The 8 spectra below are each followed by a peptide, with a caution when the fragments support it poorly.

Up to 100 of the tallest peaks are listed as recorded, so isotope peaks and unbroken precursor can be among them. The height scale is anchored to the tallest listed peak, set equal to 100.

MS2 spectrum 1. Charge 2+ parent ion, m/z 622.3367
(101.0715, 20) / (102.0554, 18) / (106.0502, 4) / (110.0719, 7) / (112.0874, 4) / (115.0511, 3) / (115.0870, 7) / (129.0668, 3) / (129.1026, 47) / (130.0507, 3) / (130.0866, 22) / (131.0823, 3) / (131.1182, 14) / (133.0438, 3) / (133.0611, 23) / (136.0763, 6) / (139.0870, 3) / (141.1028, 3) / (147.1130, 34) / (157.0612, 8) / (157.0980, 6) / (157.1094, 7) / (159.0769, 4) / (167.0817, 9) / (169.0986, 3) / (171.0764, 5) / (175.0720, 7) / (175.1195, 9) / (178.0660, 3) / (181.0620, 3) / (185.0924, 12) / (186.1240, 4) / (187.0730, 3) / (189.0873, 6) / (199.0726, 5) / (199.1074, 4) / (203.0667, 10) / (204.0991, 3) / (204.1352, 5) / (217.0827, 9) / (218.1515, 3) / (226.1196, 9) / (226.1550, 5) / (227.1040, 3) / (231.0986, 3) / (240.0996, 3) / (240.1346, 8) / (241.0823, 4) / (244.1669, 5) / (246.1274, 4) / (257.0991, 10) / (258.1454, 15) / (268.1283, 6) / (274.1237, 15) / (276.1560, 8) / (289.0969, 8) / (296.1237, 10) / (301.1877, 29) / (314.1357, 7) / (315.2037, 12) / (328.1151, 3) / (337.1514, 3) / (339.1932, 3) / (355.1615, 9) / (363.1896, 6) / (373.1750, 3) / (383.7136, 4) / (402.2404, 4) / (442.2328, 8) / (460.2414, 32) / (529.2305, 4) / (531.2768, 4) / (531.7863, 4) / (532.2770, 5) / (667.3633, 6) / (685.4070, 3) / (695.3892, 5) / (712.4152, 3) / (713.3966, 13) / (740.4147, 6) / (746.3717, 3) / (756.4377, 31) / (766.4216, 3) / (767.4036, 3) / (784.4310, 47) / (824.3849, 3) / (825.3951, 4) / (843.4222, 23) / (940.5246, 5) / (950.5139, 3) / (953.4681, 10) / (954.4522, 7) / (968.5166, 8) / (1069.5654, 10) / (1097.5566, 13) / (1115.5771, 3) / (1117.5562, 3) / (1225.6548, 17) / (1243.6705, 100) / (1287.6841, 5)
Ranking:
1. RPASLSTAPSEK (prob. 90%)
Mods: none
Elemental formula: C52H90N16O19
Calculated mass: 1242.6568 Da
Error: +1.6 ppm
Explained intensity: 49%
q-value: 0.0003
Measured neutral mass: 1242.659 Da
Fragment annotation:
102.0554 → imm E
112.0874 → imm R-17
129.1026 → y1-18
130.0866 → y1-17
147.1130 → y1
258.1454 → y2-18
276.1560 → y2
296.1237 → internal-PSE-18
314.1357 → internal-PSE
363.1896 → y3
383.7136 → b8-18^2
442.2328 → y4-18
460.2414 → y4
531.2768 → y5
695.3892 → b7-18
713.3966 → b7
756.4377 → a8
766.4216 → b8-18
767.4036 → b8-17
784.4310 → b8
940.5246 → a10
950.5139 → b10-18
968.5166 → b10
1069.5654 → a11
1097.5566 → b11
1243.6705 → precursor

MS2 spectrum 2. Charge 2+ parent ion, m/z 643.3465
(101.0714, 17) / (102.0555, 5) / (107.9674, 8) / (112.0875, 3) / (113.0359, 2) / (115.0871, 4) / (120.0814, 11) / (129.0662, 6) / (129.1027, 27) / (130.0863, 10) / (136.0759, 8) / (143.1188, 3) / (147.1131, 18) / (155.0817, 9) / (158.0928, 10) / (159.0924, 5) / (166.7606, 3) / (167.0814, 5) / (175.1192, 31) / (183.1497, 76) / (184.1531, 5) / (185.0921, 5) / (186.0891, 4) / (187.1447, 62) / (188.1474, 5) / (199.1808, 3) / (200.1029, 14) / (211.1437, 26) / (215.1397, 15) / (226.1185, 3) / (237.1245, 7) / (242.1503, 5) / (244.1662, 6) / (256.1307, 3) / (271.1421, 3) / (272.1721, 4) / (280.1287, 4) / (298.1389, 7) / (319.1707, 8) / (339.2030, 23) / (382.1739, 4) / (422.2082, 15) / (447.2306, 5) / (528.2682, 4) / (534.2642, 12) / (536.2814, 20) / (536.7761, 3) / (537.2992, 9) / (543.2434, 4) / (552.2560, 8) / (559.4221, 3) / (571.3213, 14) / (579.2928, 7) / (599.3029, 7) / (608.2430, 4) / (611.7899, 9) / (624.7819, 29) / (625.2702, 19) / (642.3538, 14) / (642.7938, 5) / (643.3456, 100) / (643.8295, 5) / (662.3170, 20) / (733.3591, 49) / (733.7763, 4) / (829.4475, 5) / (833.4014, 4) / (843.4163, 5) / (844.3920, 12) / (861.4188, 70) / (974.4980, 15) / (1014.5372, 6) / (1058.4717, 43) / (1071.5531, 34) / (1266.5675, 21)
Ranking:
1. TLPIQAQSQGSR (prob. 99%)
Mods: none
Elemental formula: C53H92N18O19
Calculated mass: 1284.6786 Da
Error: -0.1 ppm
Explained intensity: 62%
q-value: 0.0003
Measured neutral mass: 1284.678 Da
Fragment annotation:
101.0714 → imm Q
112.0875 → imm R-17
158.0928 → y1-17
175.1192 → y1
183.1497 → internal-LP-28
184.1531 → internal-LP-28 M+1
186.0891 → internal-QG
187.1447 → a2
188.1474 → a2 M+1
200.1029 → internal-QA
211.1437 → internal-LP
215.1397 → b2
242.1503 → internal-IQ
319.1707 → y3
339.2030 → internal-PIQ
422.2082 → y8-18^2
447.2306 → y4
534.2642 → y5
536.2814 → y10^2
643.3456 → precursor^2
662.3170 → y6
733.3591 → y7
844.3920 → y8-17
861.4188 → y8
974.4980 → y9
1071.5531 → y10

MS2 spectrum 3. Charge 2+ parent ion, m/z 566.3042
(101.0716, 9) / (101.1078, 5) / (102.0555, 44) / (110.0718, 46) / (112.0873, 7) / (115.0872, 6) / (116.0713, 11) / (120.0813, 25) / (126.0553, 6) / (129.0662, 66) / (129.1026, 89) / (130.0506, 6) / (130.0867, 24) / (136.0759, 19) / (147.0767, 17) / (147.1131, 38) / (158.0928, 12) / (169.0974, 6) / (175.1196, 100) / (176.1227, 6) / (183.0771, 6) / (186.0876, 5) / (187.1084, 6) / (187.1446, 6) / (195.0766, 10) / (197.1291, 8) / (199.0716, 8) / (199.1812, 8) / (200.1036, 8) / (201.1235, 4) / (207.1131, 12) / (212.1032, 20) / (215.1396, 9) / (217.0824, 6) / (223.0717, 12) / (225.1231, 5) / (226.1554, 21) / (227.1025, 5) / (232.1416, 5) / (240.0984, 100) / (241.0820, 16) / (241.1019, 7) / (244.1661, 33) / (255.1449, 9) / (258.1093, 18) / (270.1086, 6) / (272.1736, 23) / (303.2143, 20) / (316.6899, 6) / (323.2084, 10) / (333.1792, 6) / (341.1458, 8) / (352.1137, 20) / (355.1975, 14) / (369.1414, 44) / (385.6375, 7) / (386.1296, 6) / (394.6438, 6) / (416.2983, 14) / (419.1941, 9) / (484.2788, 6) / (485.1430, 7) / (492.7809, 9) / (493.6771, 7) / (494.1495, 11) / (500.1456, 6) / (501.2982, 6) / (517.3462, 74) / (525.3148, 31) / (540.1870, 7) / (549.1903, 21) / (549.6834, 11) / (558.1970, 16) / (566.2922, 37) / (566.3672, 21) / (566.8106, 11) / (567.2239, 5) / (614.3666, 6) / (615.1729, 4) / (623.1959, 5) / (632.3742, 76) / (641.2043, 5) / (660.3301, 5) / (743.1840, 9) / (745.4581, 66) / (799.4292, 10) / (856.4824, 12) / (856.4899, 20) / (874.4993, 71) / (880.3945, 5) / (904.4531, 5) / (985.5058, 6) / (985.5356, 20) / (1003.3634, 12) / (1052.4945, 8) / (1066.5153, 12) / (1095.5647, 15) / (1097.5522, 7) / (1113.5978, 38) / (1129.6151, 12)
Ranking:
1. EQELDTLKR (prob. 99%)
Mods: none
Elemental formula: C47H82N14O18
Calculated mass: 1130.5932 Da
Error: +0.6 ppm
Explained intensity: 44%
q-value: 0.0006
Measured neutral mass: 1130.594 Da
Fragment annotation:
101.0716 → imm Q
101.1078 → imm K
102.0555 → a1
112.0873 → imm R-17
158.0928 → y1-17
175.1196 → y1
176.1227 → y1 M+1
187.1446 → internal-TL-28
197.1291 → internal-TL-18
199.0716 → internal-DT-18
215.1396 → internal-TL
217.0824 → internal-DT
240.0984 → b2-18
241.0820 → b2-17
241.1019 → b2-18 M+1
258.1093 → b2
303.2143 → y2
316.6899 → y5^2
369.1414 → b3-18
416.2983 → y3
492.7809 → y8-18^2
517.3462 → y4
614.3666 → y5-18
632.3742 → y5
745.4581 → y6
856.4899 → y7-18
874.4993 → y7
985.5356 → y8-17

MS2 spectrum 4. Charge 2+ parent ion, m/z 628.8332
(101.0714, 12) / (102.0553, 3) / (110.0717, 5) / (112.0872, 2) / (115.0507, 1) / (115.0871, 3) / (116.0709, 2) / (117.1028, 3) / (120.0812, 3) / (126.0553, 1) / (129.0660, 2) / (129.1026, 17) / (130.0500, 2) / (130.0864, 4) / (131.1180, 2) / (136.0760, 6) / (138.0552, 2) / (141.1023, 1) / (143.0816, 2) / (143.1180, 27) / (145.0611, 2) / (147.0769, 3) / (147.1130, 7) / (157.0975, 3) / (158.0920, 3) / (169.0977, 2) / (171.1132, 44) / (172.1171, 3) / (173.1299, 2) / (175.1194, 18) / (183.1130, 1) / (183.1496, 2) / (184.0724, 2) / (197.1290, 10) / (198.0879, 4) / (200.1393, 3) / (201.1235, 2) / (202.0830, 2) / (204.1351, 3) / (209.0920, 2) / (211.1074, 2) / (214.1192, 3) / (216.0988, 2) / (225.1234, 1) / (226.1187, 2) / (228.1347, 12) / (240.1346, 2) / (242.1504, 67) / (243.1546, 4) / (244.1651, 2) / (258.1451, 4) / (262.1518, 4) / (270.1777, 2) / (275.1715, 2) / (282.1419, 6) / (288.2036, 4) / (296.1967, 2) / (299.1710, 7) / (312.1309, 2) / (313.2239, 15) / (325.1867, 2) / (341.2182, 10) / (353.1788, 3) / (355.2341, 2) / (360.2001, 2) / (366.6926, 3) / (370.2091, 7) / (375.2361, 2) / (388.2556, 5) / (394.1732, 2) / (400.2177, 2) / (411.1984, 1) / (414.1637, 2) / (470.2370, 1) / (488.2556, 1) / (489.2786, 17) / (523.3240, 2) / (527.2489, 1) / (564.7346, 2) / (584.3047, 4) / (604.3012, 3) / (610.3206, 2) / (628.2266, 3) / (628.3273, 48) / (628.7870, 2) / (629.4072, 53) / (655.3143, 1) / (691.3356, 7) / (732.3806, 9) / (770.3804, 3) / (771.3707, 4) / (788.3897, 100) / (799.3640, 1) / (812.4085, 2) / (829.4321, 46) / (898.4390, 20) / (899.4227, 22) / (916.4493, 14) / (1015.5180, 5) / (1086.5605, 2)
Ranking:
1. VAAVQPSDNISR (prob. 99%)
Mods: none
Elemental formula: C52H89N17O19
Calculated mass: 1255.6521 Da
Error: -0.2 ppm
Explained intensity: 58%
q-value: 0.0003
Measured neutral mass: 1255.652 Da
Fragment annotation:
101.0714 → imm Q
112.0872 → imm R-17
115.0871 → internal-AA-28
143.0816 → internal-AA
143.1180 → a2
158.0920 → y1-17
171.1132 → b2
172.1171 → b2 M+1
173.1299 → internal-IS-28
175.1194 → y1
183.1130 → internal-IS-18
200.1393 → internal-VQ-28
201.1235 → internal-IS
226.1187 → internal-QP
228.1347 → internal-VQ
242.1504 → b3
243.1546 → b3 M+1
262.1518 → y2
299.1710 → internal-AVQ
313.2239 → a4
325.1867 → internal-VQP
341.2182 → b4
370.2091 → internal-AAVQ
375.2361 → y3
414.1637 → internal-PSDN
489.2786 → y4
527.2489 → internal-PSDNI
604.3012 → y5
691.3356 → y6
770.3804 → y7-18
771.3707 → y7-17
788.3897 → y7
898.4390 → y8-18
899.4227 → y8-17
916.4493 → y8
1015.5180 → y9
1086.5605 → y10

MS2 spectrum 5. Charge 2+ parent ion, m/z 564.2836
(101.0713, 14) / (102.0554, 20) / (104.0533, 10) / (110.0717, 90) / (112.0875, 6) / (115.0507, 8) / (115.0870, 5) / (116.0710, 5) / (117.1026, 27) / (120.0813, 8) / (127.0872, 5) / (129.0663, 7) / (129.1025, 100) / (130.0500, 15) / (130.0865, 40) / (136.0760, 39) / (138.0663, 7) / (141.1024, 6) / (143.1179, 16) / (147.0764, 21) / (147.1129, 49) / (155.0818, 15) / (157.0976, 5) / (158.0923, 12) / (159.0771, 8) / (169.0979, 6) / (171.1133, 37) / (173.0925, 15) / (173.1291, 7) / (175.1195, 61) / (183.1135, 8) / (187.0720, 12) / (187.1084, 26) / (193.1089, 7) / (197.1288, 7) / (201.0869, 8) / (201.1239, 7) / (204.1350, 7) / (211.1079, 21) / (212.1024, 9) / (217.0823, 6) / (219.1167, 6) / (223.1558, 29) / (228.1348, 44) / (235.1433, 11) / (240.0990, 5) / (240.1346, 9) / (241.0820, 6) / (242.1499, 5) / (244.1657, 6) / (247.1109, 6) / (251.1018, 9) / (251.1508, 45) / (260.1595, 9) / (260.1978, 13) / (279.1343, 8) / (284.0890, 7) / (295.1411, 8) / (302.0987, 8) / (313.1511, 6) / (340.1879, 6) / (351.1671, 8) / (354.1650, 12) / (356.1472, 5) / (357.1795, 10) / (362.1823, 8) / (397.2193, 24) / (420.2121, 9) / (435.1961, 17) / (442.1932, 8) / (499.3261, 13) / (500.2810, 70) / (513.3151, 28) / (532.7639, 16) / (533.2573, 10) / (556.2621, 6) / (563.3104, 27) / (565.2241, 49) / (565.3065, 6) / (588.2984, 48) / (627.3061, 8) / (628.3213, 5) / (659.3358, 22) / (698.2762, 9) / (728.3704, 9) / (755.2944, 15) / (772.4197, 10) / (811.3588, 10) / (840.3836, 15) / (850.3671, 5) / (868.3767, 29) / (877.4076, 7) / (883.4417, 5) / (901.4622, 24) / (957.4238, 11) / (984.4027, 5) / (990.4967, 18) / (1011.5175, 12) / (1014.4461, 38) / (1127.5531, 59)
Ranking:
1. HLETEEELK (prob. 98%)
Mods: none
Elemental formula: C48H78N12O19
Calculated mass: 1126.5506 Da
Error: +1.8 ppm
Explained intensity: 34%
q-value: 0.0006
Measured neutral mass: 1126.553 Da
Fragment annotation:
102.0554 → imm E
110.0717 → imm H
129.1025 → y1-18
130.0865 → y1-17
147.1129 → y1
223.1558 → a2
251.1508 → b2
260.1978 → y2
362.1823 → b3-18
500.2810 → y4-18
850.3671 → b7-18
868.3767 → b7
877.4076 → y7
990.4967 → y8
1127.5531 → precursor

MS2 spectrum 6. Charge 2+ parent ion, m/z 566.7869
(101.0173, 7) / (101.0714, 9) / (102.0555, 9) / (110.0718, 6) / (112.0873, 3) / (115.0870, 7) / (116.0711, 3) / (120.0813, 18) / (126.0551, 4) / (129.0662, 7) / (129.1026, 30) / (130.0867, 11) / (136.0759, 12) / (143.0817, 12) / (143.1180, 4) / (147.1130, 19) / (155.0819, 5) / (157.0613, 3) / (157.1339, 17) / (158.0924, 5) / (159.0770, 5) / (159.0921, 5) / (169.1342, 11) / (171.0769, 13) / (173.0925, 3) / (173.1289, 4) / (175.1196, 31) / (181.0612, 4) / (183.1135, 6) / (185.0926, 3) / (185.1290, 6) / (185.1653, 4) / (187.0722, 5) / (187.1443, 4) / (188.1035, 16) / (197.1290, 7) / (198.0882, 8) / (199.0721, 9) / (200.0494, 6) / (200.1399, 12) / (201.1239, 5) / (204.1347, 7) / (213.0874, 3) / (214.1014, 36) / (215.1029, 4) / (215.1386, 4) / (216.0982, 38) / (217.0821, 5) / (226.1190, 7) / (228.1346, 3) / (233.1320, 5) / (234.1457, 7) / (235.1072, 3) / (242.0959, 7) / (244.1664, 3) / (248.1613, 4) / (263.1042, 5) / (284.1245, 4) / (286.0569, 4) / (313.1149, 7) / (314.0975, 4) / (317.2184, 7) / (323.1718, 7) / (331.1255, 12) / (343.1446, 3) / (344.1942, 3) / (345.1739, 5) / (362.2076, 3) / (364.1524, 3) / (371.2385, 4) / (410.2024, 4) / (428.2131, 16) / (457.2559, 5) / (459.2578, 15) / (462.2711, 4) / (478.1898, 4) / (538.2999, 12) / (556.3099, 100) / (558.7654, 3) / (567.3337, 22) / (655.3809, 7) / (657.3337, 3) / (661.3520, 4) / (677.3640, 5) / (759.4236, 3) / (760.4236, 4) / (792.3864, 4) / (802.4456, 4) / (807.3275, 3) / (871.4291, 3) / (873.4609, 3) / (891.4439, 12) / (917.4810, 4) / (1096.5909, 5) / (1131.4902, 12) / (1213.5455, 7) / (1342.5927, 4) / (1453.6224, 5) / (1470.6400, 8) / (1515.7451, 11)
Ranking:
1. NTDFVPPQSK (prob. 99%)
Mods: none
Elemental formula: C50H77N13O17
Calculated mass: 1131.5560 Da
Error: +2.8 ppm
Explained intensity: 42%
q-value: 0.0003
Measured neutral mass: 1131.559 Da
Fragment annotation:
101.0714 → imm Q
120.0813 → imm F
129.1026 → y1-18
130.0867 → y1-17
147.1130 → y1
188.1035 → a2
198.0882 → b2-18
199.0721 → b2-17
216.0982 → b2
234.1457 → y2
313.1149 → b3-18
314.0975 → b3-17
323.1718 → internal-PPQ
331.1255 → b3
344.1942 → y3-18
345.1739 → y3-17
362.2076 → y3
364.1524 → internal-TDF
410.2024 → internal-PPQS
459.2578 → y4
478.1898 → b4
538.2999 → y5-18
556.3099 → y5
655.3809 → y6
802.4456 → y7
917.4810 → y8

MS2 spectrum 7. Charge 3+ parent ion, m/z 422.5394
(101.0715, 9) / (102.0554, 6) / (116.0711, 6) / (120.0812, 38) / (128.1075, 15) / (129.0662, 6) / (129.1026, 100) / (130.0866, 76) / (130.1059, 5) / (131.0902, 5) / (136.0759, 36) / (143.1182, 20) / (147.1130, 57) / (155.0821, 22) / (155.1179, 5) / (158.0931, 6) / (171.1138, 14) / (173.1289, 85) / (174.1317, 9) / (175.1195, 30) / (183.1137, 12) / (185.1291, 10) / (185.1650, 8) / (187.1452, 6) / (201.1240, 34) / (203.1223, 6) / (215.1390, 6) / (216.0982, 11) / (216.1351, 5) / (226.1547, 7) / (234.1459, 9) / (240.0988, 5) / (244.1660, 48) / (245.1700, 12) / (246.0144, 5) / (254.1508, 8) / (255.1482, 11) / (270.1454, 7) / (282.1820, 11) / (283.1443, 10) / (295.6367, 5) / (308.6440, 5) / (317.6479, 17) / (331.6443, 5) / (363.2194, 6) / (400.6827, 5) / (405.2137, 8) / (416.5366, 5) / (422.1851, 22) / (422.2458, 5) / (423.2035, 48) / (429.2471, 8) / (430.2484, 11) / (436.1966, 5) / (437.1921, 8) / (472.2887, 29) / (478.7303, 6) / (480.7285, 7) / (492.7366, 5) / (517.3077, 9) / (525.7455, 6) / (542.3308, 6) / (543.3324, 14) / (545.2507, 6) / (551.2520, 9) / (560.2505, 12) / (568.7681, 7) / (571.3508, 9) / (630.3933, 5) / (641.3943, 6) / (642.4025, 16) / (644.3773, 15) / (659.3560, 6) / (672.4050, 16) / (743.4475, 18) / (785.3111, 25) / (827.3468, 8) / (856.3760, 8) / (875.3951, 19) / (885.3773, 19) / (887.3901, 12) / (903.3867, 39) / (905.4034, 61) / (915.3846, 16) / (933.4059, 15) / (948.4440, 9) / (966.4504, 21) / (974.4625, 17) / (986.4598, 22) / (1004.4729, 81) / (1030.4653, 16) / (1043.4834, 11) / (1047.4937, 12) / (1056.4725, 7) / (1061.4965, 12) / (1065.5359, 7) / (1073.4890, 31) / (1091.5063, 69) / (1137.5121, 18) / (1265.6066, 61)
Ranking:
1. KSSTSIDEDAGR (prob. 35%)
Measured neutral mass: 1264.596 Da
Fragment annotation:
102.0554 → imm E
158.0931 → y1-17
175.1195 → y1
216.1351 → b2
331.6443 → y6^2
416.5366 → precursor-18^3
525.7455 → y10^2
560.2505 → y11-18^2
1073.4890 → b11-18
1091.5063 → b11
1137.5121 → y11
1265.6066 → precursor

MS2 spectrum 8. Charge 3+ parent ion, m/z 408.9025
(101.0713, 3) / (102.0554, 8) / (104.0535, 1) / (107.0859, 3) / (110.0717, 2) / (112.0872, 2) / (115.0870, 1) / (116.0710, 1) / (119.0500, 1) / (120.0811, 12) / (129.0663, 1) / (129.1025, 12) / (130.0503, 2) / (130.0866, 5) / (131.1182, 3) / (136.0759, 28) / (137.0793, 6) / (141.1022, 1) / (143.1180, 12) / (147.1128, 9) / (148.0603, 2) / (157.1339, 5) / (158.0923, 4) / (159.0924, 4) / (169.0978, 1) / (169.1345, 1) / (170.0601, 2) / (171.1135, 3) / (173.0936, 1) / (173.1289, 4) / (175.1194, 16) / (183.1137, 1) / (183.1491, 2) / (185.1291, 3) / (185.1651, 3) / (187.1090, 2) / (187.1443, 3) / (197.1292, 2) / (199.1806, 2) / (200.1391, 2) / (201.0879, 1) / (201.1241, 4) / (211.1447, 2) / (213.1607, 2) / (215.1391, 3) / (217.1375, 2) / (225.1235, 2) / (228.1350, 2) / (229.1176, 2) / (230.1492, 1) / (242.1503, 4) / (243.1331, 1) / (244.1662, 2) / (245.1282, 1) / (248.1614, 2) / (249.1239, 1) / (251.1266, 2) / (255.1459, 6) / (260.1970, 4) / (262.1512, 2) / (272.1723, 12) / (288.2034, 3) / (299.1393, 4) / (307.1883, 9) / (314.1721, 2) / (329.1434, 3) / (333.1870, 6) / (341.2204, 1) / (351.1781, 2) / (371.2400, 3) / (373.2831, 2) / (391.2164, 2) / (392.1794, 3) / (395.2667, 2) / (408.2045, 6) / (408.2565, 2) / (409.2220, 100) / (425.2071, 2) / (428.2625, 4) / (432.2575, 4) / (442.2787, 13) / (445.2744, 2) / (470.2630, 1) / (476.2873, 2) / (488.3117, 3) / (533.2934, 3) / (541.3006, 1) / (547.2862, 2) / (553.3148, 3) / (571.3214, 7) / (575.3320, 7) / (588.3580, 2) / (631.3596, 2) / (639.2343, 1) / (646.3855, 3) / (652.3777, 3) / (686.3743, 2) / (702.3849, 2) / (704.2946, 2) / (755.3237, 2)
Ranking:
1. LVQEALEAVPR (prob. 99%)
Mods: none
Elemental formula: C54H93N15O17
Calculated mass: 1223.6874 Da
Error: -1.4 ppm
Explained intensity: 19%
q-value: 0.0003
Measured neutral mass: 1223.686 Da
Fragment annotation:
101.0713 → imm Q
102.0554 → imm E
112.0872 → imm R-17
158.0923 → y1-17
175.1194 → y1
185.1651 → a2
213.1607 → b2
255.1459 → y2-17
272.1723 → y2
314.1721 → internal-EAL
341.2204 → b3
371.2400 → y3
442.2787 → y4
470.2630 → b4
541.3006 → b5
553.3148 → y5-18
571.3214 → y5

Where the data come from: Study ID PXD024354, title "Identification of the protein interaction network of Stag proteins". The sample analysed here came from Homo sapiens. The study maps chromatin-bound STAG1 (SA1) interaction partners in HCT116 cells with and without acute auxin-induced RAD21 (cohesin) degradation. SA1 immunoprecipitations from untreated, auxin-treated, control siRNA and SA1 siRNA cells, plus IgG mock pulldowns, were compared by label-free quantification in three biological replicates. Proteins were proteolysed with trypsin. Instrument = Q Exactive. Note that fragments of known charge are reported as if singly charged.